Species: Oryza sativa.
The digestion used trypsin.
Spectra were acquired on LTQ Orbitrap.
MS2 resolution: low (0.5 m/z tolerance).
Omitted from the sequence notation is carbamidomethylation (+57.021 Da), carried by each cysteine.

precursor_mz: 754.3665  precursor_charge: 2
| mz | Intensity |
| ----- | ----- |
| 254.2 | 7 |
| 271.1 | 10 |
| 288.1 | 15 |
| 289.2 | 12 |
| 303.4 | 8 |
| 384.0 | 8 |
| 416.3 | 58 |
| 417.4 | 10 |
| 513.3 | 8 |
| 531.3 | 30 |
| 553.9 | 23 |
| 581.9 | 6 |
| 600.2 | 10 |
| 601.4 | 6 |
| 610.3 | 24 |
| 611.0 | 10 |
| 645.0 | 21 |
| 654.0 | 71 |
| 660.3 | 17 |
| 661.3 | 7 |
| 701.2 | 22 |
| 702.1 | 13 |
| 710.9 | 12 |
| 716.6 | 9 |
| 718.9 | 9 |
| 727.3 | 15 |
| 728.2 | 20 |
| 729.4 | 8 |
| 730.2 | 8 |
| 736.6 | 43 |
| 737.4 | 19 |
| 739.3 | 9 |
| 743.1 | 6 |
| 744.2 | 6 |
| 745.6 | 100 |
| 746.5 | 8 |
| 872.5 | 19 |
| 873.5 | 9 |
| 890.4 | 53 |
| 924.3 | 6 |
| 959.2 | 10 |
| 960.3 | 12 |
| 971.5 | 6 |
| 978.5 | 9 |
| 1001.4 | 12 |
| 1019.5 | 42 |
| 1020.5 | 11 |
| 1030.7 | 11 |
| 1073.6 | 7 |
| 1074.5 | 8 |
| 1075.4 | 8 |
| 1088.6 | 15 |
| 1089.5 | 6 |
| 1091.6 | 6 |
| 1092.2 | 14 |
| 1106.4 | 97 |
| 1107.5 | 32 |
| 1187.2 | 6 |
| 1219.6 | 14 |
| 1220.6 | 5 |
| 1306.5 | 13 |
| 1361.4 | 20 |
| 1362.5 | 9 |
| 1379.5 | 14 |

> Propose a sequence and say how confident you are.
1. SNSLSEETEDLRK (confidence 0.99)

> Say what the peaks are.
{"416.3": "y3", "531.3": "y4", "660.3": "y5", "890.4": "y7", "1019.5": "y8", "1106.4": "y9", "553.9": "y9++", "1219.6": "y10", "610.3": "y10++", "1306.5": "y11", "654.0": "y11++", "710.9": "y12++", "1092.2": "b10", "513.3": "y4-H2O", "744.2": "y6-NH3", "1001.4": "y8-H2O", "601.4": "y10-H2O++", "271.1": "b3-H2O", "600.2": "b6-H2O", "960.3": "b9-NH3", "745.6": "parent-H2O++", "417.4": "y3 iso1", "661.3": "y5 iso1", "1020.5": "y8 iso1", "1107.5": "y9 iso1", "1220.6": "y10 iso1"}

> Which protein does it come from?
Nuclear matrix constituent protein 1a (NMCP1A, Q0DY81), residues 491 to 503; it is shared, with other genes numbering 1.

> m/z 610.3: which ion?
The ion y10++ gives the peak at m/z 610.3; it corresponds to the last 10 residues (LSEETEDLRK), charge 2+.